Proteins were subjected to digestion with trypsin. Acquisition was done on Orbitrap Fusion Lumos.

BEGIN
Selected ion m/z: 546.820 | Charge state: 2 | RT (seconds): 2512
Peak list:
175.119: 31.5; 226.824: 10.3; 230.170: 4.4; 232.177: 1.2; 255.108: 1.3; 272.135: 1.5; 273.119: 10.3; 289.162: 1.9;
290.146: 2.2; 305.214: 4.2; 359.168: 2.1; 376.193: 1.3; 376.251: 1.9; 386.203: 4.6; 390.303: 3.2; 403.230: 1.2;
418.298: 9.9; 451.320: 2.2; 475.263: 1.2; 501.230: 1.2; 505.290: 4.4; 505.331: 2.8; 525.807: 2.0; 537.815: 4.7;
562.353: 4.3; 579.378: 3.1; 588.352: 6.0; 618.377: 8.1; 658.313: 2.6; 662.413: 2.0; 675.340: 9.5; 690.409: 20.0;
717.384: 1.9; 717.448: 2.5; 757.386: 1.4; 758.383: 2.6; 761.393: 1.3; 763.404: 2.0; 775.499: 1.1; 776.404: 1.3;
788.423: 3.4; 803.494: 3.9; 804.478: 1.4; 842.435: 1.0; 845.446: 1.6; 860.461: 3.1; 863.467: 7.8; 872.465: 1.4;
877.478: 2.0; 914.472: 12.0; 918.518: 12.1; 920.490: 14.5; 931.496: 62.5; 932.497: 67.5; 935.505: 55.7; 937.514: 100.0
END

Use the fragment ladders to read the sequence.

Precursor at m/z 546.820 and 2+, hence neutral mass 1091.625 Da.

y series, read from the C-terminus, starting from water plus a proton (19.018):
y1 175.119: +156.101 = R
y? 289.162: +114.043 = possibly N, or G + G
y? 376.193: +87.031 = S
y? 475.263: +99.070 = V
y? 588.352: +113.089 = L/I
y? 717.384: +129.032 = E
What remains between the final y ion and the whole peptide (MH+)? 375.25 = A with the terminal +304.21

b ladder as read from the N-terminus, with a proton (1.007) as the base:
b1 376.251: +375.244 = A with the terminal +304.21
b2 505.290: +129.039 = E
b3 618.377: +113.087 = L/I
b4 717.448: +99.071 = V
b5 804.478: +87.030 = S
b? 918.518: +114.040 = possibly N, or G + G
Remaining mass between the last b ion and MH+ - H2O: 156.10 = R

These steps get as far as [+304.2071]-AELVS[114.040 Da]R, leaving the gaps open. Read L as L or I.

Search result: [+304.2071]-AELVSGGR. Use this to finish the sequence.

114.040 Da is GG, whose residues add up to 114.043.
Its calculated mass is 1091.626 Da, and the precursor gives 1091.625.

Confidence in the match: probable
Fragment assignments: y1 (175.119), y3-17 (272.135), y3 (289.162), tag ion (305.214), y4-17 (359.168), y4 (376.193), b1 (376.251), y5 (475.263), b2 (505.290), parent-18(2+) (537.815), y6 (588.352), b3 (618.377), y7 (717.384), b4 (717.448), b5 (804.478), b7 (918.518)
Likely interfering peptide: [+304.2071]-ISGQIDR, 2+, precursor 546.82. Ions: y2 (290.146), y3 (403.230), b2 (505.331), b3 (562.353), y6 (675.340), b4 (690.409), b5 (803.494)